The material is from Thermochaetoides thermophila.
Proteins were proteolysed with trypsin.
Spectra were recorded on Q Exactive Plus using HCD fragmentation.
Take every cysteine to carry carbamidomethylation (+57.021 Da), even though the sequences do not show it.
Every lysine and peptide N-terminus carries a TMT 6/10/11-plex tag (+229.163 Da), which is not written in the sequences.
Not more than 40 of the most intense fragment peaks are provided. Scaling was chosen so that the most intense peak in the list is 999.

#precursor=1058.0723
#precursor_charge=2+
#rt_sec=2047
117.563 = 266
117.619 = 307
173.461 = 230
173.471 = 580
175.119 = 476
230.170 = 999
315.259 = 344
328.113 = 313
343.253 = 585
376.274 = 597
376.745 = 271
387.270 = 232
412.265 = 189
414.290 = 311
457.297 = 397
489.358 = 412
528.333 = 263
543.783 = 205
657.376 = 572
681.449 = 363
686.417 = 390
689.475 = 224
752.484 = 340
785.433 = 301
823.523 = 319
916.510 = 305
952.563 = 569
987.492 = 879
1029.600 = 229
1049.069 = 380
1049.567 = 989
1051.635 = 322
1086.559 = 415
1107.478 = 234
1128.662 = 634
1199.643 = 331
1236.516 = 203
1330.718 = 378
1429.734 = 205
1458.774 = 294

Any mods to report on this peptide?
No, nothing to report.

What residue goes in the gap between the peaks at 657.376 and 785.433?
The gap amounts to 128.057; the matching residue is glutamine (Q) at residue mass 128.059.

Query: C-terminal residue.
That is arginine (R).

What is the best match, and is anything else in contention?
LNAEQSDVITEAVEVLR (prob. 99%)

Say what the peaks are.
m/z 175.119: y1
m/z 387.270: y3
m/z 686.417: y6
m/z 916.510: y8
m/z 1029.600: y9
m/z 1128.662: y10
m/z 1330.718: y12
m/z 1458.774: y13
m/z 343.253: b1
m/z 457.297: b2
m/z 528.333: b3
m/z 657.376: b4
m/z 785.433: b5
m/z 987.492: b7
m/z 1086.559: b8
m/z 1199.643: b9
m/z 1429.734: b11
m/z 315.259: a1
m/z 1049.069: prec-H2O(2+)
m/z 1049.567: prec-NH3(2+)
m/z 230.170: cleaved tag

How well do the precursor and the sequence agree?
The calculated m/z comes out at 1058.0784, for an error of -5.7 ppm.

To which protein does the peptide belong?
U3 small nucleolar RNA-associated protein 10 (CTHT_0024640, G0S5L1, Chaetomium thermophilum), residues 841 to 857.

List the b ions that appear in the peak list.
b1, b2, b3, b4, b5, b7, b8, b9 and b11.